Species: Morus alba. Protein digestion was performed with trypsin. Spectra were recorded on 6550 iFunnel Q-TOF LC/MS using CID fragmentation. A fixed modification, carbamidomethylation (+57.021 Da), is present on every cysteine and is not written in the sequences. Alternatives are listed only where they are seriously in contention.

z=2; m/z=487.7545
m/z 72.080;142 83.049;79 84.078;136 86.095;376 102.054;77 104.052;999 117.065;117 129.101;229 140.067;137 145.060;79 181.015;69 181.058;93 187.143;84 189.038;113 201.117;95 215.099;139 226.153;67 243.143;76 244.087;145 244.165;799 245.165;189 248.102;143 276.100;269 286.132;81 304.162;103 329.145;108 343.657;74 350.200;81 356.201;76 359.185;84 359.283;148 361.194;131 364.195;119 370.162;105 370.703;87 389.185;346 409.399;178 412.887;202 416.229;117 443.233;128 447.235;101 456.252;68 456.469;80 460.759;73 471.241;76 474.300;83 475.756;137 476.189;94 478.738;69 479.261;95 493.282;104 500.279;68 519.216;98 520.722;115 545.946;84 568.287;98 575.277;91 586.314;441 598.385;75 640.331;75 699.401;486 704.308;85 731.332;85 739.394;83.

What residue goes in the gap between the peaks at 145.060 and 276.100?
Gap 131.040: methionine (M), residue mass 131.040.

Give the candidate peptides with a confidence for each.
SGMLVQDPK, 90%

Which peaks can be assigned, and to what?
72.080 imm(V), 86.095 imm(L/I), 104.052 imm(M), 117.065 a(2), 129.101 y(1)-H2O, 145.060 b(2), 226.153 y(2)-H2O, 244.165 y(2), 248.102 a(3), 276.100 b(3), 350.200 y(6)²⁺, 359.185 y(3), 389.185 b(4), 478.738 parent-H2O²⁺, 586.314 y(5), 699.401 y(6), 731.332 b(7)

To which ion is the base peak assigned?
m/z 104.052, ion imm(M), the immonium ion of methionine.

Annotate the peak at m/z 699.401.
m/z 699.401 is labelled y(6), which refers to the last 6 residues (LVQDPK), charge 1+.